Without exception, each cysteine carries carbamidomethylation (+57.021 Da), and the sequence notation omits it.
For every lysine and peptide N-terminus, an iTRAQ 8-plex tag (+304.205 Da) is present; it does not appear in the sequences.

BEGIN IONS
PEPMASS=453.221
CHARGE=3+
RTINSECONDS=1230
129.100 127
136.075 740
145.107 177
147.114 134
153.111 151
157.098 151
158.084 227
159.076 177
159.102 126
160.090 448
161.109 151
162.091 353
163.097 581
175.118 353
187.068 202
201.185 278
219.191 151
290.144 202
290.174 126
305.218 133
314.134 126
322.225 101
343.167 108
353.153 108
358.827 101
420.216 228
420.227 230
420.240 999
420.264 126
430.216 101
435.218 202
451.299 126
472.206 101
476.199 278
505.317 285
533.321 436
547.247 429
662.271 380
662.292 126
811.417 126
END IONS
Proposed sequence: DLYDAGEDR
Confidence: confident, 99%
Competing matches: -
Modified residues: only the fixed ones
Chemical formula: C50[13C]7H88N15[15N]O22
Backbone bonds with an ion: 6 of 8
Protein match: Annexin (ANXA13, A0ABI7YC11)
Position in protein: 218-226
Observed mass: 1356.641 Da
Peak annotations: 136.075 is imm(Y); 175.118 is y1; 290.144 is y2; 420.240 is b1; 533.321 is b2; 547.247 is y5; 662.271 is y6; 811.417 is b4

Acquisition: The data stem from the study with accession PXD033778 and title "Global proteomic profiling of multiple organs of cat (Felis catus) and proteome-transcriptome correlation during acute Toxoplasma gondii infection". Taxon: Felis catus. Proteins were proteolysed with trypsin. Instrument: TripleTOF 5600.